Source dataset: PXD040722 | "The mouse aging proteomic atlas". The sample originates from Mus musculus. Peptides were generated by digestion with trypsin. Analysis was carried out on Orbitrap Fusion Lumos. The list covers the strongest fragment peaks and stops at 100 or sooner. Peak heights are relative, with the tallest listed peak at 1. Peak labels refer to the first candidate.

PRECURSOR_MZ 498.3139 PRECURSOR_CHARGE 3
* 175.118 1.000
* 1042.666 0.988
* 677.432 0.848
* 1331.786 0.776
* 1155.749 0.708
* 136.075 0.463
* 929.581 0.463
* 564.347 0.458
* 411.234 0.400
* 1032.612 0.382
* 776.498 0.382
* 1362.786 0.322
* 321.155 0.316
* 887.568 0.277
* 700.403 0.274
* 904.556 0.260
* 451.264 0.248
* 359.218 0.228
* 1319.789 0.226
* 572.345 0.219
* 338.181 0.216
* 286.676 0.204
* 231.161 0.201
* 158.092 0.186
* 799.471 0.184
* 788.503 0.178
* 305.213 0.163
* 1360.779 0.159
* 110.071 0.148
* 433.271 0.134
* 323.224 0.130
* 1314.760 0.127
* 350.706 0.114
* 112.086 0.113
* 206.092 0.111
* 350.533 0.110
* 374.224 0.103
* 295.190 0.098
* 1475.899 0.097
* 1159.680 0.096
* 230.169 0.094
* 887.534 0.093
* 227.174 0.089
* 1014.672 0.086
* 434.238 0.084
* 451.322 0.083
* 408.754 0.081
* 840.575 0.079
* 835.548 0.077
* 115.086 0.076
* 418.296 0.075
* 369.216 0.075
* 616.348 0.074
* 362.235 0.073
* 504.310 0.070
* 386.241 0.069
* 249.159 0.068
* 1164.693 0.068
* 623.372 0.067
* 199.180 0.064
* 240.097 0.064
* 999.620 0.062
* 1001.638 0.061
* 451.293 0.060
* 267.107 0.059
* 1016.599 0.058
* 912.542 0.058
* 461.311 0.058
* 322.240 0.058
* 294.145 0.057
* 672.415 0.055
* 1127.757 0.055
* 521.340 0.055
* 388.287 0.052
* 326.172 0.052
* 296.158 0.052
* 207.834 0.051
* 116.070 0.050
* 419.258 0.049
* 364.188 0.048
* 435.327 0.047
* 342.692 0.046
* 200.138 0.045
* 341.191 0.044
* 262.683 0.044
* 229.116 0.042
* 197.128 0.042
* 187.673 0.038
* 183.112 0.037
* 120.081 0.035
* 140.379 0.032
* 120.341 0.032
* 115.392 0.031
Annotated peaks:
mz,ion
175.118,y1 +R
338.181,y2 +Y
451.264,y3 +L
564.347,y4 +L
677.432,y5 +L
776.498,y6 +V
904.556,y7 +Q
1032.612,y8 +Q
461.311,b1 +[+304.2071]-R
231.161,b1++
295.190,b2++ +Q
359.218,b3++ +Q
408.754,b4++ +V
929.581,b5 +L
1042.666,b6 +L
1155.749,b7 +L
158.092,y1-NH3
321.155,y2-NH3
434.238,y3-NH3
887.534,y7-NH3
572.345,b2-NH3
286.676,b2-NH3++
700.403,b3-NH3
350.706,b3-NH3++
799.471,b4-NH3
1014.672,a6
1127.757,a7
199.180,int(LL-CO)
227.174,int(LL)
112.086,Imm-R-NH3
136.075,Imm-Y
305.213,tag ion
Plausible peptides:
- [+304.2071]-RQQVLLLYR: 0.99
Modifications: a TMTpro tag on the N-terminus; Calculated mass: 1491.9210 Da; Precursor error: -0.8 ppm; Explained intensity: 61%; Cleavages seen: 8 of 8; Precursor neutral mass: 1491.920 Da; Order not shown by the fragments: none